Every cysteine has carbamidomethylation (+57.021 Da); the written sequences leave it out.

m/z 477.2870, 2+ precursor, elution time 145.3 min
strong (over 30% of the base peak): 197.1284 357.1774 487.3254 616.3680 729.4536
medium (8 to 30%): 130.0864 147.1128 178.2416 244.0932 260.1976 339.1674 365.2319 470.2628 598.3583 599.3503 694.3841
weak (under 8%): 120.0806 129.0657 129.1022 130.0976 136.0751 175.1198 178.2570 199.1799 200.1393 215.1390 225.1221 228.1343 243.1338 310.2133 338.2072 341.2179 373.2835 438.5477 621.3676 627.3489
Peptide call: (pyro)-QIIENLLK (confidence 99%)
Chemical formula: C44H76N10O13
Error: +0.1 ppm
Share of listed intensity explained: 90%
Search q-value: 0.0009
Protein match: Puromycin-sensitive aminopeptidase (pam-1, Q4TT88)
Protein positions: 937-944
Ions assigned: y1-H2O at 129.1022, y1-NH3 at 130.0864, y1 at 147.1128, a2 at 197.1284, int(NL-CO) at 200.1393, int(IE-CO) at 215.1390, b2 at 225.1221, int(NL) at 228.1343, int(IE) at 243.1338, int(EN) at 244.0932, y2 at 260.1976, a3 at 310.2133, b3 at 338.2072, int(IEN-H2O) at 339.1674, int(NLL) at 341.2179, int(IEN) at 357.1774, y6++ at 365.2319, y3 at 373.2835, int(IIEN) at 470.2628, y4 at 487.3254, y5-H2O at 598.3583, y5-NH3 at 599.3503, y5 at 616.3680, b6 at 694.3841, y6 at 729.4536

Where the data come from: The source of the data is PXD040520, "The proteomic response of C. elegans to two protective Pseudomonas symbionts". Source organism: Caenorhabditis elegans. Enzyme used for proteolysis: trypsin. Fragmentation was carried out by HCD, with Orbitrap Fusion Lumos as the instrument.